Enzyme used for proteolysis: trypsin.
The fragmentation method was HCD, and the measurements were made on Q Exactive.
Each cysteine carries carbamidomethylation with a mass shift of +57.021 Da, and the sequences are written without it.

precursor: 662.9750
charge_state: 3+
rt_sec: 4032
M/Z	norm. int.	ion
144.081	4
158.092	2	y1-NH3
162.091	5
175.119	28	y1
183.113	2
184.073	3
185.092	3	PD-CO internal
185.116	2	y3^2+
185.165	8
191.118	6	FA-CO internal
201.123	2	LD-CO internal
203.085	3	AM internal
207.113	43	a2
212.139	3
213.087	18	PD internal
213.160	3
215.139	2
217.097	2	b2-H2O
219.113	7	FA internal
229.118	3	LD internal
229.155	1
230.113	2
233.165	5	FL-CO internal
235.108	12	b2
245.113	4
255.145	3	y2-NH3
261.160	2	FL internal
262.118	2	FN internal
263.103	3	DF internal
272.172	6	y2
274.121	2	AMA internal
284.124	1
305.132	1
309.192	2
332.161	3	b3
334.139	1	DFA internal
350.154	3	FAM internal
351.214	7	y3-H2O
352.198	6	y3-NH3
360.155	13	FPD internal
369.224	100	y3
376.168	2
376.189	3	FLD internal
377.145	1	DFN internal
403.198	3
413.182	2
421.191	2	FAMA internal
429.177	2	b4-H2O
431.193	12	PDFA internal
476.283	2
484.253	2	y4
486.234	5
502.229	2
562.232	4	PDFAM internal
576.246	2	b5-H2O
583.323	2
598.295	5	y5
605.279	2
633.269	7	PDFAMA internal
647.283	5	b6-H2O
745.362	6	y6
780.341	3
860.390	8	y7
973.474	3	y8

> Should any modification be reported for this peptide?
No.

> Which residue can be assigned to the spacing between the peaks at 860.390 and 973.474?
The gap equals 113.084 and corresponds to leucine or isoleucine (L/I), which has a residue mass of 113.084.

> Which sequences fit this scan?
- SFPDFAMAFLDFNDPPR (confidence 99%)

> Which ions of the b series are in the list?
b2 and b3.